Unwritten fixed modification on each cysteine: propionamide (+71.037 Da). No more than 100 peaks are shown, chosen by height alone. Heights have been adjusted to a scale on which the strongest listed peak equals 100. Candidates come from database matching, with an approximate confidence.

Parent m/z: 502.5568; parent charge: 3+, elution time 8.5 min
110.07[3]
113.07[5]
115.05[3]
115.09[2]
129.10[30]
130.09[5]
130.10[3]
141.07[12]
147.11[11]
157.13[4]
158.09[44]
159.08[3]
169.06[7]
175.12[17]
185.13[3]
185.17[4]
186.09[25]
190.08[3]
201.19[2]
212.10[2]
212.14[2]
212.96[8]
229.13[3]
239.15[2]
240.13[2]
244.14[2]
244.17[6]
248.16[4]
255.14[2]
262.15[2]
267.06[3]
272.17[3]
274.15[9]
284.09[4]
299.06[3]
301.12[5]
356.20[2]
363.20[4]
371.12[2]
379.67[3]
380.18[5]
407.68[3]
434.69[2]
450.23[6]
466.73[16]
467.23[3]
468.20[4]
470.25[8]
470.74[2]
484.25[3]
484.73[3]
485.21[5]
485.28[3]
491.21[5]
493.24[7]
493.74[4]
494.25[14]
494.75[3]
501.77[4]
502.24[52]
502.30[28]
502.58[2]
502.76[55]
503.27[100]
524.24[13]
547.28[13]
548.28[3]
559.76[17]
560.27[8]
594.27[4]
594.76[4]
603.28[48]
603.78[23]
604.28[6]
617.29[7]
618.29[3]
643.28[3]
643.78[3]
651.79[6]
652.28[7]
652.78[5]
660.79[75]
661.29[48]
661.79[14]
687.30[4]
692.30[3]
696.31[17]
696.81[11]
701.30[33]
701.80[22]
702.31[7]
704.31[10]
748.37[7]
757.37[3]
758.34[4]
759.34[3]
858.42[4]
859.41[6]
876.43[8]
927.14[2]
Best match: NADSADRDNPSTSR (very strong)
PTMs: none; Chemical formula: C56H92N22O27; Monoisotopic mass: 1504.6502 Da; Precursor error: -1.1 ppm; From protein: UDP-N-acetylglucosamine pyrophosphorylase 1 like 1 (UAP1L1, A0AAA9SCQ9); Residues: 411-424; Measured neutral mass: 1504.649 Da
Identified fragments: 175.12 y(1)+, 262.15 y(2)+, 363.20 y(3)+, 450.23 y(4)+, 547.28 y(5)+, 274.15 y(5)++, 466.73 y(8)++, 524.24 y(9)++, 559.76 y(10)++, 603.28 y(11)++, 660.79 y(12)++, 696.31 y(13)++, 186.09 b(2)+, 301.12 b(3)+, 244.14 y(2)-H2O+, 758.34 y(7)-H2O+, 379.67 y(7)-H2O++, 594.27 y(11)-H2O++, 651.79 y(12)-H2O++, 652.28 y(12)-NH3++, 687.30 y(13)-H2O++, 169.06 b(2)-NH3+, 284.09 b(3)-NH3+, 371.12 b(4)-NH3+, 158.09 a(2)+, 141.07 int. SA-H2O, 159.08 int. SA, 212.10 int. NP, 467.23 y(8)++ M+1, 548.28 y(5)+ M+1, 560.27 y(10)++ M+1, 603.78 y(11)++ M+1, 604.28 y(11)++ M+2, 652.78 y(12)-NH3++ M+1, 661.29 y(12)++ M+1, 661.79 y(12)++ M+2, 759.34 y(7)-H2O+ M+1

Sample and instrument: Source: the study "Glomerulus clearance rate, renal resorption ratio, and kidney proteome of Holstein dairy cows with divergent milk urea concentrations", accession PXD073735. The sample under study is from Bos taurus. The sample: strain: German Holstein; material: kidney cortex and medulla; medium: total mixed ration, 15% crude protein. Digestion protease: trypsin. Instrument: Q Exactive HF.